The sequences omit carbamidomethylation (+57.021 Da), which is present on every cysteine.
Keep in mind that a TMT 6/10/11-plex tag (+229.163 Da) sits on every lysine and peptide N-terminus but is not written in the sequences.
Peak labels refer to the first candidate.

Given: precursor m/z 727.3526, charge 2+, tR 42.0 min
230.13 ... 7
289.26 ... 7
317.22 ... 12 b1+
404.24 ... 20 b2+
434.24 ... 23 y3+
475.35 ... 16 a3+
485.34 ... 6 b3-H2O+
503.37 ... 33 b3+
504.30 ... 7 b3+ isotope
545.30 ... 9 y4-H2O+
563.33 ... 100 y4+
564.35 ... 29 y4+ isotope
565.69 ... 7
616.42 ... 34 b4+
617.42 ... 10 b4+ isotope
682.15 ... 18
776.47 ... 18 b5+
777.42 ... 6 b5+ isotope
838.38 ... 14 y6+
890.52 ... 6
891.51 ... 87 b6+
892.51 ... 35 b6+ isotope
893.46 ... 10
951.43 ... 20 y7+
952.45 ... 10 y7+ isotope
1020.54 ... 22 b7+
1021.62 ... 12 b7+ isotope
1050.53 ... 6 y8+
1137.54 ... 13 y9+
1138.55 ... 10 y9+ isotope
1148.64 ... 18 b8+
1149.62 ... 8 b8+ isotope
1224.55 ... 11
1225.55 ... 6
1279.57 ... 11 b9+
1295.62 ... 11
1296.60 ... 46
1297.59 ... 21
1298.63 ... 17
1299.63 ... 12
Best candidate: SSVLCDEQMR, 0.99
PTMs: only the fixed ones | Formula: C55[13C]4H101N16[15N]O21S2 | Monoisotopic mass: 1452.6904 Da | Precursor error: +0.2 ppm | Cleavages seen: 9 of 9 | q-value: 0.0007 | Source protein: Tr-type G domain-containing protein (PECAL_5P09360, A0A8J2X5M9) | Protein positions: 702-711 | Neutral mass: 1452.691 Da

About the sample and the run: Sample source (organism): Pelagomonas calceolata. The study examines how the marine pelagophyte Pelagomonas calceolata acclimates to combined iron and light limitation. Cultures grown at high or low light and iron replete, deplete, or iron-resupplied were sampled at day and night for TMT-labelled proteomics, pooled into five TMT 10-plex sets with internal reference channels and fractionated by high-pH chromatography. Sample conditions: strain: CCMP1756; material: cells; medium: Aquil synthetic seawater; mixed conditions: iron replete, deplete and resupply at high and low light, day and night, plus pooled reference; fraction: 3. The protein sample was treated with trypsin for digestion. How were the spectra acquired? On LTQ Orbitrap Velos, using CID. Low-resolution MS/MS; allow 0.5 m/z on fragment masses.